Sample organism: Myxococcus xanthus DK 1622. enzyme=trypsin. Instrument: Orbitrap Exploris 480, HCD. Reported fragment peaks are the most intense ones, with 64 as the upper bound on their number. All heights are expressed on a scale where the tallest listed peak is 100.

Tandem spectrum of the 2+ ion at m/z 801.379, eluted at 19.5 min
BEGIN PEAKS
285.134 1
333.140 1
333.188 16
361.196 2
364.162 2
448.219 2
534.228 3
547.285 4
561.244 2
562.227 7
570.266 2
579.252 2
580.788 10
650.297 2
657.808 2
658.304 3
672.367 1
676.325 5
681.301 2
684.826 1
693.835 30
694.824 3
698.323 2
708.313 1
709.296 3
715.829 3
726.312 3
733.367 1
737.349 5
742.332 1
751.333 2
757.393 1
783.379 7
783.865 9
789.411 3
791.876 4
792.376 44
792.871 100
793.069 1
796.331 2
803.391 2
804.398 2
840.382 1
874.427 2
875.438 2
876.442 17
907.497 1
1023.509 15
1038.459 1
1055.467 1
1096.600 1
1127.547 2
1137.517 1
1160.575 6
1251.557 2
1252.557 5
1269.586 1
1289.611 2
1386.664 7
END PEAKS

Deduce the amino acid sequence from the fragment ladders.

Converting the precursor at m/z 801.379 (2+) to neutral mass gives 1600.743 Da.

y-ion ladder, read starting at the C-terminus, from H2O plus a proton (19.018):
y(n) 333.188: +314.170 = a gap (could be K + W, in either order)
y(n) 448.219: +115.031 = D
y(n) 547.285: +99.066 = V
y(n) 676.325: +129.040 = E
y(n) 789.411: +113.086 = L/I
y(n) 876.442: +87.031 = S
y(n) 1023.509: +147.067 = F
y(n) 1160.575: +137.066 = H
y(n) 1289.611: +129.036 = E
y(n) 1386.664: +97.053 = P
The last y ion falls 215.09 short of MH+, which corresponds to a gap (could be N + T, or Q + S, in either order)

That gives [gap 215.09]PEHFSLEVD[gap 314.170]; these steps do not settle the rest. Mass does not tell L from I, so L stands for either.

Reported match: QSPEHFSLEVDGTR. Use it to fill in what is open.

QS accounts for the 215.09 gap (calc. 215.091).
GTR accounts for the 314.170 gap (calc. 314.170).
The whole peptide comes to 1600.748 Da, against 1600.743 measured.

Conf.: 0.99
Identified fragments:
285.134,internal-HF
333.188,y3
364.162,internal-PEH
448.219,y4
547.285,y5
561.244,b5-H2O
562.227,b5-NH3
579.252,b5
580.788,y10++
676.325,y6
684.826,y12-H2O++
693.835,y12++
708.313,b6-H2O
709.296,b6-NH3
737.349,y13++
789.411,y7
792.376,prec-H2O++
792.871,prec-NH3++
796.331,b7-NH3
876.442,y8
1023.509,y9
1038.459,b9-NH3
1137.517,b10-NH3
1160.575,y10
1251.557,b11-H2O
1252.557,b11-NH3
1289.611,y11
1386.664,y12